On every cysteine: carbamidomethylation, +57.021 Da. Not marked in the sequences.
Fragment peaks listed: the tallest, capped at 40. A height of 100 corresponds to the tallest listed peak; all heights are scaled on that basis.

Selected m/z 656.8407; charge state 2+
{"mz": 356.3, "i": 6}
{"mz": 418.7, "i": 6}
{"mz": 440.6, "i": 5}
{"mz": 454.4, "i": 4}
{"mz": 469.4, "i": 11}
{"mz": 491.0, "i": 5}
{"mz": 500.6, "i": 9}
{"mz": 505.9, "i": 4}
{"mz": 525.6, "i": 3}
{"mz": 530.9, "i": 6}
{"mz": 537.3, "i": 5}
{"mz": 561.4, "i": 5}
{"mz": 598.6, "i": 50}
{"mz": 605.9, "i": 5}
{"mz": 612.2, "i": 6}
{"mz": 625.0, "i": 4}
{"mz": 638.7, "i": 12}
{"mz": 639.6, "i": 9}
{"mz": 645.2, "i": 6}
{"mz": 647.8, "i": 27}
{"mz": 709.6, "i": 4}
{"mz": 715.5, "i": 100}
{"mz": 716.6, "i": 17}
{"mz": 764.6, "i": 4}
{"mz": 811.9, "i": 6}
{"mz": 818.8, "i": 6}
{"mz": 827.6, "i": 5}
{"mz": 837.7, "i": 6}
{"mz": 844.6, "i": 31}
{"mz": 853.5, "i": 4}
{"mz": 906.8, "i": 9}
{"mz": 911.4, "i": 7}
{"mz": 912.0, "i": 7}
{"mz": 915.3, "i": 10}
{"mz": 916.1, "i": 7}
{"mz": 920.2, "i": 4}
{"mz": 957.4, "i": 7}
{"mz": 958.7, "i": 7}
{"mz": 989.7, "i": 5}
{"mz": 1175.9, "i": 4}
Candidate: [Delta:H(2)C(2)]-LSELEPGTGDLR
Reliability: 0.40
Neutral mass: 1311.667 Da
Ions assigned:
715.5 y7
598.6 b5
844.6 y8
647.8 p-H2O++
716.6 y7 M+1
469.4 b4
356.3 b3
561.4 y5
827.6 y8-NH3
853.5 b8

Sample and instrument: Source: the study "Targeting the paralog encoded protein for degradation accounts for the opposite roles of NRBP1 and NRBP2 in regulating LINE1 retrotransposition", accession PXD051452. This sample is of Homo sapiens origin. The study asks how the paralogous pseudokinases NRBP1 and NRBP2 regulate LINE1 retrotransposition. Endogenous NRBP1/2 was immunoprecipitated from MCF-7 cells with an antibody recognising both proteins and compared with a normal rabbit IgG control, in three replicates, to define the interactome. Experimental condition: strain: MCF-7; material: cells; extract: immunoprecipitate, in-gel trypsin digest. Digestion protease: trypsin. Fragment m/z values are accurate only to about 0.5.